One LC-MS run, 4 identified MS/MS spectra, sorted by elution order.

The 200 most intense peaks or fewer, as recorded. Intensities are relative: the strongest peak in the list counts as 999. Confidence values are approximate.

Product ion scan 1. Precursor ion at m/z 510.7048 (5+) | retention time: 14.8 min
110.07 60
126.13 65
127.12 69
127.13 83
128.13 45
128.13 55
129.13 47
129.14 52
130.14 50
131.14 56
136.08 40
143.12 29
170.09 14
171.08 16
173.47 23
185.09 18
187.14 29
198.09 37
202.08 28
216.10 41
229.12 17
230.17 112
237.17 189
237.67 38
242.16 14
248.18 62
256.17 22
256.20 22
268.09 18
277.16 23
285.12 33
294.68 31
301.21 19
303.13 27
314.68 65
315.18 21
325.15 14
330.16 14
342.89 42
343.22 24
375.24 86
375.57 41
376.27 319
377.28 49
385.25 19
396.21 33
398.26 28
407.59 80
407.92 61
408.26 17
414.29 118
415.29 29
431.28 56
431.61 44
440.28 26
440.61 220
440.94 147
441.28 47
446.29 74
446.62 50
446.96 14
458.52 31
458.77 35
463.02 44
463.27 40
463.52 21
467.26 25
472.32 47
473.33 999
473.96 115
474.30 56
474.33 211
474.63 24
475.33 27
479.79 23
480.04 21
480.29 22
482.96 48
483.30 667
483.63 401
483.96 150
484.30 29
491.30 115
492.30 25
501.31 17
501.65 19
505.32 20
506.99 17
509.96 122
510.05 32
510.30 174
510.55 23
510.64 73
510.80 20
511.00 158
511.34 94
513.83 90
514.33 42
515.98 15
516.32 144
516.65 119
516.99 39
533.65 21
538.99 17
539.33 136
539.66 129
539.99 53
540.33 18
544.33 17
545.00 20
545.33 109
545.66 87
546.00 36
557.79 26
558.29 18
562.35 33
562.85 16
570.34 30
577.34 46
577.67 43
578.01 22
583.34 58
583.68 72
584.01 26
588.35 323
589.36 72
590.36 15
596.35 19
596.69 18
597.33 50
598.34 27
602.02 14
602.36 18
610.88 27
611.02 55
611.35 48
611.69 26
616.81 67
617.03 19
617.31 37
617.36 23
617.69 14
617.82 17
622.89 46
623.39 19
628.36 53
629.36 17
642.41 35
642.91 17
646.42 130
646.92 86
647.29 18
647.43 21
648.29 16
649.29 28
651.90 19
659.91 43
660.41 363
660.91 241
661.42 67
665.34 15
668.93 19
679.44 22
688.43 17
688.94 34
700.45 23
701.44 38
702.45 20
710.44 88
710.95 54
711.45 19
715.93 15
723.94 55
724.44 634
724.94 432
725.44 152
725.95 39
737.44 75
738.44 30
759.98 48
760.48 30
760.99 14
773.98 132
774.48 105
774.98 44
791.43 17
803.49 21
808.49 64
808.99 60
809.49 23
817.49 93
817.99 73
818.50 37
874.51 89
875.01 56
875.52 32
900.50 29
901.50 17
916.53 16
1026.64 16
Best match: (+229.16)-K(+229.16)GRPEPPVQVSNTIDPK(+229.16)
Estimated confidence: 99%
Annotation:
ion	m/z
y2	473.33
b9³⁺	483.30
b9²⁺	724.44
b9²⁺ 13C	724.94
b9³⁺ 13C	483.63
b8²⁺	660.41
y3	588.35
y1	376.27
b8²⁺ 13C	660.91
b8³⁺	440.61
y2 13C	474.33
y2²⁺	237.17
b9²⁺ 13C2	725.44
b9³⁺ 13C2	483.96
b8³⁺ 13C	440.94
b10³⁺	516.32
b10²⁺	773.98
b10³⁺ 13C	516.65
tag ion	230.17
b11³⁺	545.33
b10²⁺ 13C	774.48
b11²⁺	817.49
b5²⁺	513.83
b12²⁺	874.51
b11³⁺ 13C	545.66
b6³⁺	375.24
reporter ion	127.13
b7³⁺	407.59
b11²⁺ 13C	817.99
y3 13C	589.36
b12³⁺ 13C	583.68
reporter ion	127.12
b8²⁺ 13C2	661.42
reporter ion	126.13
b11-H2O²⁺	808.49
b7³⁺ 13C	407.92
b11-H2O²⁺ 13C	808.99
b12³⁺	583.34
b12²⁺ 13C	875.01
reporter ion	131.14
reporter ion	128.13
reporter ion	129.14
reporter ion	130.14
y1 13C	377.28
reporter ion	129.13
b8³⁺ 13C2	441.28
reporter ion	128.13
b10²⁺ 13C2	774.98
b5³⁺	342.89
b5²⁺ 13C	514.33
internal-NT	216.10
b6³⁺ 13C	375.57
b10³⁺ 13C2	516.99
b9²⁺ 13C3	725.95
y4	701.44
y2²⁺ 13C	237.67
b11²⁺ 13C2	818.50
internal-NT-H2O	198.09
b11³⁺ 13C2	546.00
y6²⁺	458.77
internal-SNT-H2O	285.12
b6²⁺	562.35
b12²⁺ 13C2	875.52
y3²⁺	294.68
y3-H2O	570.34
b9³⁺ 13C3	484.30
internal-SN	202.08
y2 13C2	475.33
b7²⁺	610.88
internal-SNT	303.13
b12³⁺ 13C2	584.01
b5³⁺ 13C	343.22
b13³⁺ 13C	617.36
b11-H2O²⁺ 13C2	809.49
y4 13C	702.45
b5-NH3²⁺	505.32
b8-NH3²⁺	651.90
b13³⁺	617.03
b7-NH3²⁺	602.36
b7³⁺ 13C2	408.26
internal-ID	229.12
b6²⁺ 13C	562.85
y6	916.53
b5	1026.64
b9-NH3²⁺	715.93
y3 13C2	590.36
internal-TID	330.16
b13³⁺ 13C2	617.69

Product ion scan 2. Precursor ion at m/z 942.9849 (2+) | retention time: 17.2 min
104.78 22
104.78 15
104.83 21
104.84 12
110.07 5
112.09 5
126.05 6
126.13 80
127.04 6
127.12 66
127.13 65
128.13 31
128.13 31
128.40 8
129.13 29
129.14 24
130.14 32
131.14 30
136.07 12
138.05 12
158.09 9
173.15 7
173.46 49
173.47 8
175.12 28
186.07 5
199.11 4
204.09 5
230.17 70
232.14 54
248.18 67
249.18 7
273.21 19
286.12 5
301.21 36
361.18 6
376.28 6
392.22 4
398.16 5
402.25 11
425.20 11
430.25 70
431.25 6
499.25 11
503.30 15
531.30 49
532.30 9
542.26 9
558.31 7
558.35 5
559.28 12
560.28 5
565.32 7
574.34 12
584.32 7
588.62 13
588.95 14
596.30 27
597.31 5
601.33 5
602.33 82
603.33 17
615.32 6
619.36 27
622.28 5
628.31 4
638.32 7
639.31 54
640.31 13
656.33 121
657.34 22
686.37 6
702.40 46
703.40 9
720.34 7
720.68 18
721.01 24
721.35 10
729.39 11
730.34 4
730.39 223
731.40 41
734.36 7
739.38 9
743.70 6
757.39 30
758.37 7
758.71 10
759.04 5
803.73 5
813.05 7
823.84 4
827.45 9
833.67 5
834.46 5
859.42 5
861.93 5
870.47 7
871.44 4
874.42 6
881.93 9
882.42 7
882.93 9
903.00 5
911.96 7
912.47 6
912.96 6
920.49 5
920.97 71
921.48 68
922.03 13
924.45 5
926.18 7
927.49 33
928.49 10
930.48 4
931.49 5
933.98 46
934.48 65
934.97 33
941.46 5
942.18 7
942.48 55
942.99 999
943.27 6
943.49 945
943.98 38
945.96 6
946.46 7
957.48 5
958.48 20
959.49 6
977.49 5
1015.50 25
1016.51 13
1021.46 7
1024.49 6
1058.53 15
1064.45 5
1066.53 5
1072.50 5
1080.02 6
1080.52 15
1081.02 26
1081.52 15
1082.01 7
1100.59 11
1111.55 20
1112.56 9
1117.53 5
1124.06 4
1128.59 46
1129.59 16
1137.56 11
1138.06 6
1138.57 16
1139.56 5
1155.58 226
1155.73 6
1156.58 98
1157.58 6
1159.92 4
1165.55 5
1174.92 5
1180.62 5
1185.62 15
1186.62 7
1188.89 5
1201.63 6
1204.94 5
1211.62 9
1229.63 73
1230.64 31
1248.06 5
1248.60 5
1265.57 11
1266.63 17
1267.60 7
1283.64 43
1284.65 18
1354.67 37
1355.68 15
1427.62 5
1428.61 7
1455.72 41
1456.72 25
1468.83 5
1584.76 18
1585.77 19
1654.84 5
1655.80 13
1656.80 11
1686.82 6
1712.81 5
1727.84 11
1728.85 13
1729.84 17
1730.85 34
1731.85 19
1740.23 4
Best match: (+229.16)-AETAQPMGLTPPTEGR
Estimated confidence: 99%
Annotation:
ion	m/z
prec²⁺	942.99
prec²⁺ 13C	943.49
y11	1155.58
b5	730.39
y6	656.33
y11 13C	1156.58
b4	602.33
reporter ion	126.13
b10	1229.63
tag ion	230.17
b2	430.25
reporter ion	127.12
prec-NH3²⁺	934.48
reporter ion	127.13
y2	232.14
y6-NH3	639.31
b3	531.30
prec-H2O²⁺	933.98
a5	702.40
b9	1128.59
y12	1283.64
y14	1455.72
b5 13C	731.40
prec²⁺ 13C2	943.98
y13	1354.67
b1	301.21
y9	927.49
reporter ion	130.14
reporter ion	128.13
reporter ion	128.13
b10 13C	1230.64
y7	757.39
reporter ion	131.14
reporter ion	129.13
y1	175.12
b8	1015.50
y14 13C	1456.72
reporter ion	129.14
y6 13C	657.34
b9-NH3	1111.55
b7	958.48
y15 13C	1585.77
a1	273.21
y15	1584.76
y12 13C	1284.65
b4 13C	603.33
b9 13C	1129.59
a3	503.30
y10	1058.53
y13 13C	1355.68
b8 13C	1016.51
y6-NH3 13C	640.31
a4	574.34
y5	559.28
a9	1100.59
y11-H2O	1137.56
a2	402.25
internal-PPTE	425.20
y9 13C	928.49
b3 13C	532.30
b6	827.45
b9-NH3 13C	1112.56
b10-H2O	1211.62
a5 13C	703.40
y1-NH3	158.09
y5-NH3	542.26
y8	870.47
y6-H2O	638.32
b4-H2O	584.32
y3	361.18
b2 13C	431.25
b7 13C	959.49
imm R-NH3	112.09
internal-PMG	286.12
y5 13C	560.28
a7 13C	931.49
internal-PMGLTP	597.31
internal-TP	199.11
a7	930.48

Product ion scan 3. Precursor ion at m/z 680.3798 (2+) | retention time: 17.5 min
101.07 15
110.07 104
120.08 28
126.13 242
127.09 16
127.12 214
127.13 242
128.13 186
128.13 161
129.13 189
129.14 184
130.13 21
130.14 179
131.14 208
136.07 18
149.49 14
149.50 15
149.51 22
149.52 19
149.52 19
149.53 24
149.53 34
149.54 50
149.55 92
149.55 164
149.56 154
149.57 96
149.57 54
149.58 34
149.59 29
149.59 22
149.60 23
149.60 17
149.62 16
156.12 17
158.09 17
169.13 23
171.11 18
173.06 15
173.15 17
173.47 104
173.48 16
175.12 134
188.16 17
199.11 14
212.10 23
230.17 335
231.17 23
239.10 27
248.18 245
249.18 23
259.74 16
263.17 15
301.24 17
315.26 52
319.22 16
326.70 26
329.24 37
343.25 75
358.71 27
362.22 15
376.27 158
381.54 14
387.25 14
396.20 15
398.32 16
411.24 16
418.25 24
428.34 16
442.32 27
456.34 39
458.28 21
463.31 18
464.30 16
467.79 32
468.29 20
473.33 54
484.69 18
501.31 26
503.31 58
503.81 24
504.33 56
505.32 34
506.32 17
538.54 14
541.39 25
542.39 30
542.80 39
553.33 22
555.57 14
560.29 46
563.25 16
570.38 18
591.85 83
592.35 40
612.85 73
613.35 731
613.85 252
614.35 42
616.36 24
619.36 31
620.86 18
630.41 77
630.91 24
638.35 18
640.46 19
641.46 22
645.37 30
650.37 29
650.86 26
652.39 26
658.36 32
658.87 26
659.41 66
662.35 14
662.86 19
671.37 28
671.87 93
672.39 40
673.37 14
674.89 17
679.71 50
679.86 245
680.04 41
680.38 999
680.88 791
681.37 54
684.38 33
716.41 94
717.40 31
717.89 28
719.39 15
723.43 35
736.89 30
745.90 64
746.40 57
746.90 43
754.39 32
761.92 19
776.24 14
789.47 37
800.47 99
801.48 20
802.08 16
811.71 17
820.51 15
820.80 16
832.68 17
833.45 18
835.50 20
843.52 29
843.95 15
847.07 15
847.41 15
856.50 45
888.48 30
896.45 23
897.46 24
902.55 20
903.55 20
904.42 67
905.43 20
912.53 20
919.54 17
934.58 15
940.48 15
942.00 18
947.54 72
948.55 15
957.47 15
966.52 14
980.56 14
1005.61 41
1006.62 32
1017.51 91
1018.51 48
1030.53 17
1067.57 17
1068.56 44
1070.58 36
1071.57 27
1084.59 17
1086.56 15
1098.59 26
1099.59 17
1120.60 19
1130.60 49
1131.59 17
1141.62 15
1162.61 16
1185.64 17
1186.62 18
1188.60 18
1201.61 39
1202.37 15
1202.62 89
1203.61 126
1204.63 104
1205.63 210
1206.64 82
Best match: (+229.16)-LITNEFHTR
Estimated confidence: 98%
Annotation:
ion	m/z
prec²⁺	680.38
prec²⁺ 13C	680.88
tag ion	230.17
reporter ion	126.13
reporter ion	127.13
reporter ion	127.12
reporter ion	131.14
reporter ion	129.13
reporter ion	128.13
reporter ion	129.14
reporter ion	130.14
reporter ion	128.13
y1	175.12
imm H	110.07
b5	800.47
prec-NH3²⁺	671.87
y8	1017.51
b1	343.25
b6	947.54
y7	904.42
a1	315.26
y8 13C	1018.51
y4	560.29
b2	456.34
b7²⁺	542.80
prec-H2O²⁺	671.37
imm F	120.08
tag ion 13C	231.17
reporter ion	130.13
y7 13C	905.43
b5 13C	801.48
b7-NH3	1067.57
b7	1084.59
a6	919.54
b8	1185.64
y1-NH3	158.09
a2	428.34
y3-NH3	396.20
b6 13C	948.55

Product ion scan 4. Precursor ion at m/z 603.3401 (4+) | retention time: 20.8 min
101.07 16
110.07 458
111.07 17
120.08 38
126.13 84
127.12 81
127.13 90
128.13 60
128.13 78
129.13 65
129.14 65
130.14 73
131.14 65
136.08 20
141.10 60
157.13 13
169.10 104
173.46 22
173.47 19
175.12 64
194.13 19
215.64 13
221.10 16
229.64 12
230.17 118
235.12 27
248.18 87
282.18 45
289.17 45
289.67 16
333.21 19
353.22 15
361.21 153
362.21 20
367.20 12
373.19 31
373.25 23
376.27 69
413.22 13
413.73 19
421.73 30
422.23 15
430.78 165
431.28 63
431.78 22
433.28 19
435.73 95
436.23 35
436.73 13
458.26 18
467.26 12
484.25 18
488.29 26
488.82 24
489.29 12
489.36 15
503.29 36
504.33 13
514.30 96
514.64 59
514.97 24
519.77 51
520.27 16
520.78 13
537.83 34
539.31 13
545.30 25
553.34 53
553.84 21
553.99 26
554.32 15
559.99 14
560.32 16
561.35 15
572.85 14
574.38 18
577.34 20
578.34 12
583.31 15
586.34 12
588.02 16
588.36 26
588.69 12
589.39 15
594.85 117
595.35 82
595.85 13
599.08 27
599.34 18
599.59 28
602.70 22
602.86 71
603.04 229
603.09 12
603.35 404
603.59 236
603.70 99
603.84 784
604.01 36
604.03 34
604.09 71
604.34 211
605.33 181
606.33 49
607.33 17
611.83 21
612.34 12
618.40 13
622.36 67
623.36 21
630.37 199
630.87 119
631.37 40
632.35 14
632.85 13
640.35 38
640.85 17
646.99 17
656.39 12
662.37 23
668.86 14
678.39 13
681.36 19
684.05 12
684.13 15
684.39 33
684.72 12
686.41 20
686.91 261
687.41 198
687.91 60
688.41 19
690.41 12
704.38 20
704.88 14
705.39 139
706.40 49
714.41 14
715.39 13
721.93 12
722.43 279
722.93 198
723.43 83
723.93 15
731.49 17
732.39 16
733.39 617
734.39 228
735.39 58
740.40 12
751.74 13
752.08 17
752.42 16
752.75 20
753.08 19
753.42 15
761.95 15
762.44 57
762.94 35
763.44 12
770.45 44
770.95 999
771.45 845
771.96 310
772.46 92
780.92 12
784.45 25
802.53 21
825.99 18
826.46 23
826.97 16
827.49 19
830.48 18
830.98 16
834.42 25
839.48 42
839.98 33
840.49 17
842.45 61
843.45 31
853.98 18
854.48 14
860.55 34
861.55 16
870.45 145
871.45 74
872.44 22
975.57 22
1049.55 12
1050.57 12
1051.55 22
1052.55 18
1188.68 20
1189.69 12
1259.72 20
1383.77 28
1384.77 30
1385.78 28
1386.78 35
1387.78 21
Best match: (+229.16)-MPFQHPALANVDK(+229.16)LNTR
Estimated confidence: 99%
Annotation:
ion	m/z
y12²⁺	770.95
y12²⁺ 13C	771.45
b4	733.39
imm H	110.07
y12²⁺ 13C2	771.96
y11²⁺	722.43
y10²⁺	686.91
b4 13C	734.39
y9²⁺	630.37
y10²⁺ 13C	687.41
y11²⁺ 13C	722.93
b3	605.33
y5²⁺	430.78
b1	361.21
b5	870.45
a4	705.39
y9²⁺ 13C	630.87
tag ion	230.17
y8²⁺	594.85
internal-PA	169.10
y12³⁺	514.30
b5²⁺	435.73
y12²⁺ 13C3	772.46
reporter ion	127.13
reporter ion	126.13
y11²⁺ 13C2	723.43
y8²⁺ 13C	595.35
reporter ion	127.12
reporter ion	128.13
b5 13C	871.45
reporter ion	130.14
reporter ion	131.14
reporter ion	129.14
reporter ion	129.13
y1	175.12
y5²⁺ 13C	431.28
a5	842.45
internal-PA-CO	141.10
y10²⁺ 13C2	687.91
reporter ion	128.13
y12³⁺ 13C	514.64
b4 13C2	735.39
y12-NH3²⁺	762.44
b7²⁺	519.77
b3 13C	606.33
a4 13C	706.40
internal-PAL	282.18
y13²⁺	839.48
y9²⁺ 13C2	631.37
imm F	120.08
y4	503.29
y12-NH3²⁺ 13C	762.94
b5²⁺ 13C	436.23
y5	860.55
y7²⁺	537.83
y13²⁺ 13C	839.98
y3-NH3	373.19
a5 13C	843.45
prec-NH3⁴⁺ 13C2	599.59
prec-NH3⁴⁺	599.08
internal-HP	235.12
y6²⁺	488.29
y12³⁺ 13C2	514.97
y5²⁺ 13C2	431.78
y6	975.57
b9²⁺	611.83
b1 13C	362.21
y9	1259.72
internal-NVDK(+229.16)	686.41
y8	1188.68
a1	333.21
y10²⁺ 13C3	688.41
b2	458.26
prec-NH3⁴⁺ 13C	599.34
b6²⁺	484.25
imm H 13C	111.07
y13²⁺ 13C2	840.49
b3 13C2	607.33
y13³⁺ 13C	560.32
imm Q	101.07
b7²⁺ 13C	520.27
y5 13C	861.55
internal-PALA	353.22
y11²⁺ 13C3	723.93
y12-H2O²⁺	761.95
y13³⁺	559.99
b10²⁺	668.86
b5²⁺ 13C2	436.73
y8²⁺ 13C2	595.85
b7²⁺ 13C2	520.78
y10-NH3²⁺	678.39
y8 13C	1189.69
y8-NH3²⁺	586.34
internal-PALAN	467.26
y12-NH3²⁺ 13C2	763.44
b9²⁺ 13C	612.34
y16³⁺	684.05

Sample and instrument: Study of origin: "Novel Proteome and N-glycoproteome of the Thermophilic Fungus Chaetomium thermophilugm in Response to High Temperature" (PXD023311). The sample material stems from Thermochaetoides thermophila. Protease: trypsin. Spectra were recorded on Q Exactive Plus using HCD fragmentation.